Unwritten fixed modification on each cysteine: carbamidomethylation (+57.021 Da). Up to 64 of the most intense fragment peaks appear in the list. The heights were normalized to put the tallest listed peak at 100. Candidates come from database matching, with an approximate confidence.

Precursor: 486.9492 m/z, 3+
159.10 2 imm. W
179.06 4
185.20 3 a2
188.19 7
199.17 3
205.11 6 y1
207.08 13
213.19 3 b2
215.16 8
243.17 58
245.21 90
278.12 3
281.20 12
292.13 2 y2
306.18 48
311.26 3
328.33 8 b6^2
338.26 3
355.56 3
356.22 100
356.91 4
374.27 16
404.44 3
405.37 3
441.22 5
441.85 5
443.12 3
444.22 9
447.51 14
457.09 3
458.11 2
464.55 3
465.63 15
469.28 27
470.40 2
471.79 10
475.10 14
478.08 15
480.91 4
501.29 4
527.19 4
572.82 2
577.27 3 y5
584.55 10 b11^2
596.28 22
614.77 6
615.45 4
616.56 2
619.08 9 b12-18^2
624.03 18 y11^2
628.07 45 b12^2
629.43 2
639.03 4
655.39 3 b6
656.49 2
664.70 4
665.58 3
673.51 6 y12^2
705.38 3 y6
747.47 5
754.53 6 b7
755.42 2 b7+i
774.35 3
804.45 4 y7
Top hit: LVKSVQVKLGDSW, firm
Modifications: none | Precursor mass error: +1.1 ppm | Explained intensity: 19% | Backbone bonds with an ion: 7 of 12 | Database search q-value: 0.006 | Protein match: Pancreatic adenocarcinoma up-regulated factor (ZG16B, Q96DA0) | Position in protein: 49-61 | Observed mass: 1457.826 Da | Residues the ladder does not order: K3-Q6, L9-D11

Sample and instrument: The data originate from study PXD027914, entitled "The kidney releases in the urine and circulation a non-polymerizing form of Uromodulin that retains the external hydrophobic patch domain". Taxon: Homo sapiens. Recorded for this sample: method: Orbitrap Fusion Lumos, chymotrypsin digest, CID. Protein digestion was performed with chymotrypsin. Method used for fragmentation: CID. Fragment m/z values are accurate only to about 0.5.